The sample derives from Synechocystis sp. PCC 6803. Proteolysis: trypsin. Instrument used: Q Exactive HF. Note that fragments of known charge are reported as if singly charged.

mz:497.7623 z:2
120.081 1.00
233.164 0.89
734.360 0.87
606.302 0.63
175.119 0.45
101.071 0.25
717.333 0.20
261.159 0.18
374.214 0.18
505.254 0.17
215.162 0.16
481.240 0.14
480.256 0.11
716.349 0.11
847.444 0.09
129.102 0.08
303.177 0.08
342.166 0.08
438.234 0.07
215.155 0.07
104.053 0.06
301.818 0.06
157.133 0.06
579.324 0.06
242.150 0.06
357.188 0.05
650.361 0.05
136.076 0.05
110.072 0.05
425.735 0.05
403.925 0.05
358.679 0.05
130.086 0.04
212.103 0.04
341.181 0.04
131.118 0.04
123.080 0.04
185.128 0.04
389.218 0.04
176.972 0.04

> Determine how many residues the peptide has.
A total of 8 residues.

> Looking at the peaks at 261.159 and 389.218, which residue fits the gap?
Delta = 128.059; match: glutamine (Q) (residue mass 128.059).

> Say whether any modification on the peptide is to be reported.
None.

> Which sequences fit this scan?
FLQTMAQR (high, 99%)

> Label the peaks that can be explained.
175.119 y1 | 303.177 y2 | 374.214 y3 | 505.254 y4 | 606.302 y5 | 734.360 y6 | 847.444 y7 | 261.159 b2 | 389.218 b3 | 357.188 y3-NH3 | 716.349 y6-H2O | 717.333 y6-NH3 | 358.679 y6-H2O++ | 233.164 a2 | 242.150 LQ internal | 101.071 Q immonium | 104.053 M immonium | 120.081 F immonium